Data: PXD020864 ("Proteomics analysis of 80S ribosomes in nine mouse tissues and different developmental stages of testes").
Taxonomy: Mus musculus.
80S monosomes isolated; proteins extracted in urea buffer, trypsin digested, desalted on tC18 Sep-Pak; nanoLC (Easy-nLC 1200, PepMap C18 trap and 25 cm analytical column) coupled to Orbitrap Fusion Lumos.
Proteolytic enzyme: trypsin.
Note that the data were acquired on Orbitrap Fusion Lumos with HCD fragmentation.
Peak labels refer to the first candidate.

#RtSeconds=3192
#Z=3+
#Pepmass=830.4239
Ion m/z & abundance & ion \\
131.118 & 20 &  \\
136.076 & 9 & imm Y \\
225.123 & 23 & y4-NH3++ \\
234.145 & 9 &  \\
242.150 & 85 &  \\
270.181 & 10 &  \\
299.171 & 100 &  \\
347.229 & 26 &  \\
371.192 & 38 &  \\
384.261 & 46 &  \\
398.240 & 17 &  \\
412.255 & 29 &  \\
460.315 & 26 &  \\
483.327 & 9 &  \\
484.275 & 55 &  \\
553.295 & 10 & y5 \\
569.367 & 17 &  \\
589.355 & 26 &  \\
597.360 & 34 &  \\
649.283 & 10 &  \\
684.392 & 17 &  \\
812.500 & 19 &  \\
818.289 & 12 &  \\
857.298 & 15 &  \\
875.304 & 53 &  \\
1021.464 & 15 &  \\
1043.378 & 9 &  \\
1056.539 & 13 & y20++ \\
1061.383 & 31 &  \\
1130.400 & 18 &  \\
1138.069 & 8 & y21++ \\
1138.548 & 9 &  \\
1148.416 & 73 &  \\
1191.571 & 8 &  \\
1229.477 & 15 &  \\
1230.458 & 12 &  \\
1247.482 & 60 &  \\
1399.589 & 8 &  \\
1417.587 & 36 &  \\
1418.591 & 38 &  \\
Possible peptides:
1. LTYSTEVFLDGGKGKPQDSVGYK	uncertain
Neutral mass: 2488.250 Da